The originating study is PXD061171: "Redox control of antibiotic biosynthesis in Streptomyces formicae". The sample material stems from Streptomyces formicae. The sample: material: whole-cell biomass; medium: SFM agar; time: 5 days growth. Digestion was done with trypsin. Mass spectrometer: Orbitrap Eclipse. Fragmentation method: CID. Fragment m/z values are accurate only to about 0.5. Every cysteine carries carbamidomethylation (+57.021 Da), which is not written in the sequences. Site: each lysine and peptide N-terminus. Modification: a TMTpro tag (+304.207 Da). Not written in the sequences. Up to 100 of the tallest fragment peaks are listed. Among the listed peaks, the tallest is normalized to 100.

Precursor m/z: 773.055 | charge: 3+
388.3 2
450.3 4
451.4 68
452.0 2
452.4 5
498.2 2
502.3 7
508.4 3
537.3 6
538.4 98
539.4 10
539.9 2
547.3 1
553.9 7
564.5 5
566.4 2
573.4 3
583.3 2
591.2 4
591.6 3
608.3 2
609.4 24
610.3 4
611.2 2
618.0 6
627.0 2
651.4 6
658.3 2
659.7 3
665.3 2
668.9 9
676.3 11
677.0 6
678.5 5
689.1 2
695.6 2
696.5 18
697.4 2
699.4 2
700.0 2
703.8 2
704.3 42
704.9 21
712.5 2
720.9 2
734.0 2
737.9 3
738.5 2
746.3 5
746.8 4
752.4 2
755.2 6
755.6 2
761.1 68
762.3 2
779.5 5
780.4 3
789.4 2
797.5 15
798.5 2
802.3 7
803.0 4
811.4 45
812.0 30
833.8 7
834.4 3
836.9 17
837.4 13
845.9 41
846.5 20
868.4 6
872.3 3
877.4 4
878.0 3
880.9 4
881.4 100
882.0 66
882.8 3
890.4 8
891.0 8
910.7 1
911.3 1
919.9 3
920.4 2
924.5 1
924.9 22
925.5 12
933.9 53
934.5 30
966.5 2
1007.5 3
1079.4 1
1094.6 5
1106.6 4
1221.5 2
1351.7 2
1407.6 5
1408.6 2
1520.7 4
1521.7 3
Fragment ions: 451.4 (y1), 538.4 (y2), 539.4 (y2 iso1), 583.3 (b2), 609.4 (y3), 610.3 (y3 iso1), 668.9 (b8²⁺), 678.5 (y4-H2O), 696.5 (y4), 697.4 (y4 iso1), 704.3 (b9²⁺), 746.3 (b3), 761.1 (b10²⁺), 779.5 (y5-H2O), 780.4 (y5-H2O iso1), 797.5 (y5), 798.5 (y5 iso1), 811.4 (b11²⁺), 845.9 (b12-H2O²⁺), 881.4 (b13-H2O²⁺), 890.4 (b13²⁺), 924.9 (b14-H2O²⁺), 933.9 (b14²⁺), 1007.5 (b5), 1106.6 (b6), 1221.5 (b7), 1407.6 (b9), 1408.6 (b9 iso1), 1520.7 (b10), 1521.7 (b10 iso1)
Best candidate: DYYTCVDDALTSASK
ID confidence: near certain
Modified residues: only the fixed ones; Elemental formula: C88[13C]14H159N19[15N]4O35S; Theoretical neutral mass: 2316.1441 Da; Intensity explained: 62%; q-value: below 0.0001; Order not fixed by the main ion series: D1-Y2, T4-C5